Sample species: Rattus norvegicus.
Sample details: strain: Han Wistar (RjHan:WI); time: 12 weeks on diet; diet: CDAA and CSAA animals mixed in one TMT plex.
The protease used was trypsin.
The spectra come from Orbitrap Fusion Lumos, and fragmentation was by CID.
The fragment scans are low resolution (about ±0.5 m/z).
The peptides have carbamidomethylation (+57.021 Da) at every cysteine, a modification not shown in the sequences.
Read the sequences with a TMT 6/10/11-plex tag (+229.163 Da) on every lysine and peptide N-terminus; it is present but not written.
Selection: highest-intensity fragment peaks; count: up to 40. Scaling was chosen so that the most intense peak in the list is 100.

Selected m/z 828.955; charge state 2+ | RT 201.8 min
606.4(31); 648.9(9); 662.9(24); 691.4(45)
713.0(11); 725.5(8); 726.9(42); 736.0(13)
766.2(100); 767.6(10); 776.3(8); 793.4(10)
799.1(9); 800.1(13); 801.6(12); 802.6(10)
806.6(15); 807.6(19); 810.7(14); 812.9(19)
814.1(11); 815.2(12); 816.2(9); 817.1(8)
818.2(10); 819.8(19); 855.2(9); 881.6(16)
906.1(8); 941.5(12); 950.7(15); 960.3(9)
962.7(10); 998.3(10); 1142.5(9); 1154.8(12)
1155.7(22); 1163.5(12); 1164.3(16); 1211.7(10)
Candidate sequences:
1) REPLGVCLGIGAW 0.99
Monoisotopic mass: 1655.9020 Da; Bonds covered: 7 of 12; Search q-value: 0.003; Measured neutral mass: 1655.895 Da; Specificity: one end was not made by the enzyme; Stretches of unproven order: R1-E2, P3-L4, G5-V6, C7-L8, I10-G11
Annotated peaks: b9^2 = 606.4, b11^2 = 691.4, b4 = 725.5, b12^2 = 726.9, y7 = 776.3, precursor-H2O^2 = 819.8, b6 = 881.6, y11 = 1142.5, b8 = 1154.8, b9 = 1211.7